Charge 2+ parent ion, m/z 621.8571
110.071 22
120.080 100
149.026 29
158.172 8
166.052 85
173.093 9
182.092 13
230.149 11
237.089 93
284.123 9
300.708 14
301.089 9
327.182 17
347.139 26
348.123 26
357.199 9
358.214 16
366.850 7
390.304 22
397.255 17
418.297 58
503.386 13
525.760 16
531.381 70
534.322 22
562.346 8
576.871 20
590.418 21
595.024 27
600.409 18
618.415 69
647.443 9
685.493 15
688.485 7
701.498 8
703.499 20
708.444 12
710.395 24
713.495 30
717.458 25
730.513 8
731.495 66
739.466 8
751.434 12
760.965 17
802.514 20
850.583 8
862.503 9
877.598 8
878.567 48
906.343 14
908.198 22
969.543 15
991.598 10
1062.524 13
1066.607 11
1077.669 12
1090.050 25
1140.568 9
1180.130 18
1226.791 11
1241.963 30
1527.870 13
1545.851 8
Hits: {"[+304.2071]-LISLFQAM[+15.9949]": 0.98}
Modifications: a TMTpro tag on the N-terminus and oxidation on M8
Chemical formula: C51[13C]7H96N10[15N]2O15S
Theoretical neutral mass: 1241.7014 Da
Explained intensity: 54%
Backbone bonds with an ion: 7 of 7
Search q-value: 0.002
Observed mass: 1241.700 Da
Residues whose order the peaks leave open: none
Peaks accounted for: imm. F (120.080); y1 (166.052); y2-CH4SO (173.093); y2 (237.089); y3-H2O (347.139); y3-NH3 (348.123); a1 (390.304); b1 (418.297); a2 (503.386); b2 (531.381); a3 (590.418); b3-H2O (600.409); b3 (618.415); a4 (703.499); b4-H2O (713.495); b4 (731.495); b5 (878.567); b7 (1077.669)

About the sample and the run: The sample under study is from Homo sapiens. Recorded for this sample: run type: fraction series; material: spinal cord tissue; extract: high-pH reversed-phase peptide fraction; fraction: 43. Digestion: trypsin. These are HCD spectra acquired on Orbitrap Astral.